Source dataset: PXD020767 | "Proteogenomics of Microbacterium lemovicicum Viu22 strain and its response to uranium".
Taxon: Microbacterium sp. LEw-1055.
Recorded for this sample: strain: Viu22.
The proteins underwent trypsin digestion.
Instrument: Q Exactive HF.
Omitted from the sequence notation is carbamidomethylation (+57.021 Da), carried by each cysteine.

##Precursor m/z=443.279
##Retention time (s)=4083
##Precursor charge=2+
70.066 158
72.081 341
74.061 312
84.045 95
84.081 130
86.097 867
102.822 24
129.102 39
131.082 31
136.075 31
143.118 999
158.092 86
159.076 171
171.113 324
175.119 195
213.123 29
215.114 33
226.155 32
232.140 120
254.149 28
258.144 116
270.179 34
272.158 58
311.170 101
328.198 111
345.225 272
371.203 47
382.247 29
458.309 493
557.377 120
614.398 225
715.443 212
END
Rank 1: GLTGVILGR (confident, 99%)
Molecular formula: C39H72N12O11
Matched intensity: 90%
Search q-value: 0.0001
Neutral mass: 884.543 Da
Order not fixed by the main ion series: G1-L2
Fragment matches: 72.081 immonium V | 74.061 immonium T | 86.097 immonium L/I | 131.082 internal TG-CO | 143.118 a(2) | 158.092 y(1)-NH3 | 159.076 internal TG | 171.113 b(2) | 175.119 y(1) | 215.114 y(2)-NH3 | 232.140 y(2) | 254.149 b(3)-H2O | 258.144 internal TGV | 270.179 internal GVI | 272.158 b(3) | 311.170 b(4)-H2O | 328.198 y(3)-NH3 | 345.225 y(3) | 458.309 y(4) | 557.377 y(5) | 614.398 y(6) | 715.443 y(7)